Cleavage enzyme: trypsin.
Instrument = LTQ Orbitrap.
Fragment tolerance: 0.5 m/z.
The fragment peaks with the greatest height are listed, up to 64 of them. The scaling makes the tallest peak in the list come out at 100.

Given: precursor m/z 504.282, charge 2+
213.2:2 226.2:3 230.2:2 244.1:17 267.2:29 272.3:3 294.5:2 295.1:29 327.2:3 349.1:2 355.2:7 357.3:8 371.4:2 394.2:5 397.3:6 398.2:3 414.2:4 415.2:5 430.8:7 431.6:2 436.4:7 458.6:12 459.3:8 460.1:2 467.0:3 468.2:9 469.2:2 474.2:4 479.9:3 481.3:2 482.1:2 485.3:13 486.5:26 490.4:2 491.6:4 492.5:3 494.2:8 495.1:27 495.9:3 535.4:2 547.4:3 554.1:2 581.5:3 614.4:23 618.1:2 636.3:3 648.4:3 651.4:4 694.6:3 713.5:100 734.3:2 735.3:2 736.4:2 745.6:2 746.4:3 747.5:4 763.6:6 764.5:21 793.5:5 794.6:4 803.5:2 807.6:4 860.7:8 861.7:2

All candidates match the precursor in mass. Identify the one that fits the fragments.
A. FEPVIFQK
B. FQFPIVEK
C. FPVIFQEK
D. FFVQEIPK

Option D. The b and y ions that match come to 4 for A, 3 for B, 4 for C and 11 for D.

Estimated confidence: almost certain
Fragment matches: y2 (244.1), a2 (267.2), b2 (295.1), y3 (357.3), b3 (394.2), y4-H2O (468.2), y4-H2O isotope (469.2), y4 (486.5), precursor-H2O²⁺ (495.1), y5 (614.4), b5 (651.4), y6 (713.5), b6-H2O (746.4), b6-NH3 (747.5), b6 (764.5), y7 (860.7), y7 isotope (861.7)